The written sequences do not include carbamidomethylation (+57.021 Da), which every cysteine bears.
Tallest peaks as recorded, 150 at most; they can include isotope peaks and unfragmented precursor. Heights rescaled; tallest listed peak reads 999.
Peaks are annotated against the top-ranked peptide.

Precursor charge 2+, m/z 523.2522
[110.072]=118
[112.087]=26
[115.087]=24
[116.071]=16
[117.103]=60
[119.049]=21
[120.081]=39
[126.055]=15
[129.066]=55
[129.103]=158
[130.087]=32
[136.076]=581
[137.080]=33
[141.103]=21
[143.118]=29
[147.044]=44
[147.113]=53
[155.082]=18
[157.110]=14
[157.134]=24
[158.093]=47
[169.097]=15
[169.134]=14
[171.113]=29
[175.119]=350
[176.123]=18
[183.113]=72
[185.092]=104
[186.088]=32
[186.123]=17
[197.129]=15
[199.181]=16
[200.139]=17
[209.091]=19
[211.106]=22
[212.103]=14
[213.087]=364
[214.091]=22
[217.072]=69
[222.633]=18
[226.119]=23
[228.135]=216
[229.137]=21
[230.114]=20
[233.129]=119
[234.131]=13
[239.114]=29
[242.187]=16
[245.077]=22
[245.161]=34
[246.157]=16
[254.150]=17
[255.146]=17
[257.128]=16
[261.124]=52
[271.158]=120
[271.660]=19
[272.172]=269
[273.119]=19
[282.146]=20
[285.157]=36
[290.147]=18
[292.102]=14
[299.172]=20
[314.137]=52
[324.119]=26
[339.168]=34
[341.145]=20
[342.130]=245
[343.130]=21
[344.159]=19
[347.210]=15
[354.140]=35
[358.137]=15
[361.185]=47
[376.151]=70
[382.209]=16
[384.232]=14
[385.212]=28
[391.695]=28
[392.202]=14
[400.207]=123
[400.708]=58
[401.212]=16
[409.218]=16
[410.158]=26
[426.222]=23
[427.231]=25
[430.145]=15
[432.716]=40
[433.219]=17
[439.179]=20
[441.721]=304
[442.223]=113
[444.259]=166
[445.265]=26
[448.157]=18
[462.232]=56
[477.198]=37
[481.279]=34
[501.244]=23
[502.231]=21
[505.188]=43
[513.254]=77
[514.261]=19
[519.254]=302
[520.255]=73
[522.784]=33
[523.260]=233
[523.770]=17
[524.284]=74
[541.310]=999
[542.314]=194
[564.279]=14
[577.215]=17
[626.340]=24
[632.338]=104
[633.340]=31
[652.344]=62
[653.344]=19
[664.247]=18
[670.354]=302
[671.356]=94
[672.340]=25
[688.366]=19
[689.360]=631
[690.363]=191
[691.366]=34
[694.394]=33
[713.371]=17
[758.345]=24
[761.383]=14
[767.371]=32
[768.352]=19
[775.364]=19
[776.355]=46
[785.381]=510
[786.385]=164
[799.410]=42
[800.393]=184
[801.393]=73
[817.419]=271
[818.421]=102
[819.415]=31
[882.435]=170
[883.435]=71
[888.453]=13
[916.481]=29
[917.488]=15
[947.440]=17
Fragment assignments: y(5) at 541.31 | immonium Y at 136.08 | y(7) at 785.38 | internal-PD at 213.09 | y(1) at 175.12 | y(8)^2 at 441.72 | y(6) at 670.35 | internal-PDE at 342.13 | y(5) M+1 at 542.31 | y(8) at 882.44 | y(4) at 444.26 | y(7) M+1 at 786.39 | y(5)^2 at 271.16 | a(2) at 233.13 | y(8)^2 M+1 at 442.22 | internal-PD-28 at 185.09 | y(6) M+1 at 671.36 | y(8) M+1 at 883.44 | b(3) at 376.15 | y(6)-18 at 652.34 | b(2) at 261.12 | y(1)-17 at 158.09 | y(8)-18^2 at 432.72 | immonium Y M+1 at 137.08 | y(7)-18 at 767.37 | internal-PDE-18 at 324.12 | y(4) M+1 at 445.27 | immonium R-17 at 112.09 | y(4)-17 at 427.23 | internal-DE at 245.08 | internal-PD M+1 at 214.09 | internal-PDE M+1 at 343.13 | y(5)^2 M+1 at 271.66 | y(6)-18 M+1 at 653.34 | y(7)-17 at 768.35 | y(1) M+1 at 176.12 | y(4)^2 at 222.63 | y(8)-18^2 M+1 at 433.22 | y(2) at 246.16 | b(3)-18 at 358.14 | y(1)-18 at 157.11 | a(2) M+1 at 234.13
Call: YPDEPPTAR - 99%
Modifications: none
Chemical formula: C46H68N12O16
Calculated monoisotopic mass: 1044.4876 Da
Intensity explained: 50%
Bond coverage: 7 of 8
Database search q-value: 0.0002
Order not shown by the fragments: P6-T7
Further peaks fit a co-eluting peptide: GAVQGLGTADR/2 at m/z 522.78, with b(2) at 129.07 | b(3) at 228.14 | y(2) at 290.15 | y(3) at 361.19 | y(4) at 462.23 | y(5) at 519.25 | y(6) at 632.34 | y(7) at 689.36 | y(8) at 817.42 | y(9) at 916.48

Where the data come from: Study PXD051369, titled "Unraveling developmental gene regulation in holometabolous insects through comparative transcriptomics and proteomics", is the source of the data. Sample: Bombyx mori. Proteins were cut into peptides with trypsin. Tandem mass spectra were obtained on Orbitrap Exploris 480 by means of HCD fragmentation.